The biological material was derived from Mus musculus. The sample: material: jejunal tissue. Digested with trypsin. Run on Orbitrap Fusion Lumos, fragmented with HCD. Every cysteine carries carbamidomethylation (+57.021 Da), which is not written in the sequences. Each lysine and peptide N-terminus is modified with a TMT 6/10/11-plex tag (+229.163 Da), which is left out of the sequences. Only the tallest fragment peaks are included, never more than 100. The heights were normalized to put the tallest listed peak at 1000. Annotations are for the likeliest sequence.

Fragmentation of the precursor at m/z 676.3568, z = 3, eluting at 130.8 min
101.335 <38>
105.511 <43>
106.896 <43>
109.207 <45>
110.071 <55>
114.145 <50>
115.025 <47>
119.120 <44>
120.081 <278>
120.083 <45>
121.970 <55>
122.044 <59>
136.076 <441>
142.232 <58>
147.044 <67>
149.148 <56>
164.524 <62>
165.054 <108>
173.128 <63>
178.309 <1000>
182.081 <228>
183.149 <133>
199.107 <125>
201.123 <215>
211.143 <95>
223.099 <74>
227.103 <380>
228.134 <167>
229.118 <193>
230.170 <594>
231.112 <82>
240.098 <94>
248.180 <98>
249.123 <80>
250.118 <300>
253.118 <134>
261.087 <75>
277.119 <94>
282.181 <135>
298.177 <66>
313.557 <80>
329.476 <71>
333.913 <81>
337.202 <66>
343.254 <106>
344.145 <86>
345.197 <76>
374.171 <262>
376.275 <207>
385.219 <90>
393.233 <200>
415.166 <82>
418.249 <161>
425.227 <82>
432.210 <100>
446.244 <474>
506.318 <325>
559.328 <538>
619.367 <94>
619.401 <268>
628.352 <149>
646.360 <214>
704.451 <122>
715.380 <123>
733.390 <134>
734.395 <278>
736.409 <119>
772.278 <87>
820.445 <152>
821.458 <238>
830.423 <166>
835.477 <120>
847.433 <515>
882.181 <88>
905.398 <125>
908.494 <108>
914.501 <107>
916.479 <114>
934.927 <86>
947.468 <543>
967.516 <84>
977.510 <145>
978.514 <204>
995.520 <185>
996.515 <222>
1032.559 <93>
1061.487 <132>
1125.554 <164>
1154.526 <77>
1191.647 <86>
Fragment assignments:
182.081 → y1
253.118 → y2
393.233 → b1
506.318 → b2
619.401 → b3
821.458 → b5
908.494 → b6
995.520 → b7
1191.647 → b9
977.510 → b7-H2O
120.081 → Imm-F
136.076 → Imm-Y
230.170 → cleaved tag
996.515 → b7 iso1
Suggested sequence: YILSDSSPVPEFPLAY [very high]
Chemical formula: C94[13C]4H144N17[15N]O28; Precursor mass error: -0.8 ppm; Explained intensity: 24%; Neutral mass: 2026.049 Da; Residues whose order the peaks leave open: S4-D5, P8-V9, P10-L14